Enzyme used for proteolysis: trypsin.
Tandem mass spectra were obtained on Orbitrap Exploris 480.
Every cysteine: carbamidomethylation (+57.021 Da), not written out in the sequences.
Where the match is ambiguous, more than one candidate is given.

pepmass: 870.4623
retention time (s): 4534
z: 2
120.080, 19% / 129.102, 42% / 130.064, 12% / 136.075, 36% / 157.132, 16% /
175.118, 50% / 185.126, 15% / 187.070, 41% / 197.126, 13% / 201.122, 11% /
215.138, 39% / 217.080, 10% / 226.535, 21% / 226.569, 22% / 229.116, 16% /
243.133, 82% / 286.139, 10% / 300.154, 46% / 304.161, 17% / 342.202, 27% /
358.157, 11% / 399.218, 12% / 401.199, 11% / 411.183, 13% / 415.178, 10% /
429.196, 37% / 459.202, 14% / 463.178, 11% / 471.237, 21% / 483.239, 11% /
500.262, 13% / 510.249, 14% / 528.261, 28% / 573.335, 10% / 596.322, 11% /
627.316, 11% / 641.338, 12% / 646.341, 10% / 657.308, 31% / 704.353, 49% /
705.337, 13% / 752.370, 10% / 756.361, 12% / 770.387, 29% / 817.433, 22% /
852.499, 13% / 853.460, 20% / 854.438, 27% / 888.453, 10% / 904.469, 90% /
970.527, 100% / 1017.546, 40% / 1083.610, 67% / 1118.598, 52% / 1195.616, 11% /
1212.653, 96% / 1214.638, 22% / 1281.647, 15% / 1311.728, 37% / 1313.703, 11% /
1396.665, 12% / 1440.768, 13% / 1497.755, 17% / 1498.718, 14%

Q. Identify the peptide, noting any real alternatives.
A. GELEVELVPQGTLAER (confidence 0.99)

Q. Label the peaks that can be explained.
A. y9 970.527, y11 1212.653, int(EL) 243.133, y10 1083.610, y1 175.118, b3 300.154, b2 187.070, int(TL) 215.138, y12 1311.728, b4 429.196, b6 657.308, b7 770.387, b5 528.261, int(LEV) 342.202, y8-NH3 854.438, y8-H2O 853.460, y2 304.161, int(EV) 229.116, int(LA-CO) 157.132, int(LA) 185.126, b5-H2O 510.249, int(VP) 197.126, b4-H2O 411.183, y13 1440.768, a4 401.199, int(EV-CO) 201.122, int(EVE) 358.157, y11-NH3 1195.616, y6 646.341, b7-H2O 752.370

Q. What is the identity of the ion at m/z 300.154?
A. Ion b3 is the peak at m/z 300.154: the first 3 residues (GEL), charge 1+.

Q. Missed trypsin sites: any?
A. None present.

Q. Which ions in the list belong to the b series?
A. b2, b3, b4, b5, b6 and b7.

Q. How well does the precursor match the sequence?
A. Calculated m/z: 870.4623; error: 0.0 ppm.